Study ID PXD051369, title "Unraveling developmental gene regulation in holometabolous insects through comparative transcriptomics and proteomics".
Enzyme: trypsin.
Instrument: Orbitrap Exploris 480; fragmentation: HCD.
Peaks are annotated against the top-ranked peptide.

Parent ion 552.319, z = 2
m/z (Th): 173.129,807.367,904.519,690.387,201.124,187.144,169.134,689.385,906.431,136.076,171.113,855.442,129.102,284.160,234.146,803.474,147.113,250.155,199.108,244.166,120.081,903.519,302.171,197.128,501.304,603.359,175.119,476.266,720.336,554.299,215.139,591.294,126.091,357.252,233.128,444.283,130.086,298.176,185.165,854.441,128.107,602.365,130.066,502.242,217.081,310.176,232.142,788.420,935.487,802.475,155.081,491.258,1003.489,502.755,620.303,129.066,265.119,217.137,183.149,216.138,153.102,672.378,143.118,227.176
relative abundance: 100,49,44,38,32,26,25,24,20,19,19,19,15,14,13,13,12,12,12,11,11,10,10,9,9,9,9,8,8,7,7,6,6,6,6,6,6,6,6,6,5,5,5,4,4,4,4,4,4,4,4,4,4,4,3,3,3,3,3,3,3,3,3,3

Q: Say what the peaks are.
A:
* 129.102 = y1-H2O
* 130.086 = y1-NH3
* 147.113 = y1
* 173.129 = a2
* 201.124 = b2
* 234.146 = y2
* 284.160 = b3-H2O
* 302.171 = b3
* 444.283 = y4
* 501.304 = y5
* 689.385 = y7
* 802.475 = y8
* 903.519 = y9

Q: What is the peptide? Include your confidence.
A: TVTISTGPISK
Certainty: confident
Probable second peptide in the scan: TPVSEDMLGR (2+), giving y1 175.119, b2 199.108, y2 232.142, b3 298.176, y4 476.266, y5 591.294, y6 720.336, y7 807.367, y8 906.431, y9 1003.489